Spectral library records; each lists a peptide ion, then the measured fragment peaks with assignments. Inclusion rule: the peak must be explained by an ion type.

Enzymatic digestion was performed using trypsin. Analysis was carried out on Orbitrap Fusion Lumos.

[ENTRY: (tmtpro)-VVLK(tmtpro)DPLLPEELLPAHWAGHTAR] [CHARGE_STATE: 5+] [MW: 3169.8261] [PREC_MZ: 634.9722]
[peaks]
110.071 [46][imm(H)] 199.107 [67][internal PE-CO]
227.102 [107][internal PE] 259.092 [33][internal EE]
356.144 [209][internal PEE] 372.175 [35][internal EEL]
404.283 [121][b1] 468.232 [85][y8²⁺]
469.228 [181][internal LPEE] 503.351 [159][b2]
524.872 [164][b4²⁺] 541.283 [76][y5]
552.277 [222][y10²⁺] 562.289 [108][y15³⁺]
582.385 [1000][b5²⁺] 608.820 [60][y11²⁺]
612.320 [132][y6] 630.912 [127][b6²⁺]
687.453 [592][b7²⁺] 729.881 [71][y13²⁺]
743.995 [181][b8²⁺] 794.403 [59][y14²⁺]
798.398 [173][y7] 842.929 [151][y15²⁺]
935.459 [59][y8] 1006.493 [33][y9]
1103.547 [498][y10] 1216.633 [48][y11]
//
How sure: 99%

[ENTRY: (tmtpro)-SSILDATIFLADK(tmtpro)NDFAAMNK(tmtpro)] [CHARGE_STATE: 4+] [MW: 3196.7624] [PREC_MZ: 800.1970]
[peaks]
120.081 [142][imm(F)] 229.118 [202][internal LD]
305.214 [223][cleaved tag] 451.319 [479][y1]
479.277 [218][b2] 565.362 [886][y2]
592.362 [900][b3] 696.402 [439][y3]
705.445 [597][b4] 767.440 [475][y4]
820.473 [566][b5] 838.476 [223][y5]
881.470 [204][y10²⁺] 891.508 [269][b6]
916.996 [255][y11²⁺] 917.494 [330][y11²⁺ 13C]
973.540 [144][y12²⁺] 974.038 [219][y12²⁺ 13C]
974.546 [1000][b7-H2O] 992.557 [617][b7]
1047.071 [172][y13²⁺] 1047.571 [328][y13²⁺ 13C]
1105.639 [156][b8]
//
How sure: 99%

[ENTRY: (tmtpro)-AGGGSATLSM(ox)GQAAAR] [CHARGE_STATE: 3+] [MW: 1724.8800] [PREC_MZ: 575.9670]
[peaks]
175.119 [389][y1] 376.252 [263][b1]
388.230 [417][y4] 433.273 [196][b2]
547.316 [437][b4] 573.310 [591][y6]
616.339 [514][b5-H2O] 634.346 [687][b5]
656.343 [212][y7-CH4SO] 705.385 [1000][b6]
720.343 [364][y7] 743.376 [827][y8-CH4SO]
788.424 [551][b7-H2O] 806.433 [547][b7]
807.375 [917][y8] 856.469 [190][y9-CH4SO]
920.463 [185][y9] 988.540 [199][b9-H2O]
//
How sure: 99%

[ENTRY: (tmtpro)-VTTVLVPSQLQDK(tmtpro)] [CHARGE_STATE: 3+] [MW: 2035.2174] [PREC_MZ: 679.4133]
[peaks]
295.140 [163][internal PSQ-H2O] 305.213 [102][cleaved tag]
313.150 [256][internal PSQ] 338.701 [59][y3-H2O²⁺]
404.282 [227][b1] 426.233 [97][internal PSQL]
451.319 [485][y1] 459.272 [47][y5-H2O²⁺]
505.329 [96][b2] 551.805 [46][y7-NH3²⁺]
560.319 [165][y7²⁺] 566.345 [486][y2]
588.366 [161][b3-H2O] 606.377 [347][b3]
677.378 [133][y3-NH3] 677.451 [81][a4]
687.435 [153][b4-H2O] 694.404 [402][y3]
705.445 [830][b4] 807.487 [235][y4]
818.529 [1000][b5] 889.601 [42][a6]
917.598 [425][b6] 935.546 [42][y5]
1022.578 [57][y6] 1119.631 [274][y7]
//
How sure: 99%

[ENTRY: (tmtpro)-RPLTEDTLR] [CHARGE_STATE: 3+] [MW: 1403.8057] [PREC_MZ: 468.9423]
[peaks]
175.119 [535][y1] 231.161 [145][b1²⁺]
271.174 [216][y2-NH3] 305.214 [119][cleaved tag]
389.250 [856][y3] 451.275 [68][b5²⁺]
472.754 [71][y8²⁺] 504.276 [240][y4]
508.788 [987][b6²⁺] 550.308 [122][b7-H2O²⁺]
559.312 [382][b7²⁺] 633.319 [264][y5]
734.367 [416][y6] 847.453 [135][y7]
944.503 [1000][y8]
//
How sure: 99%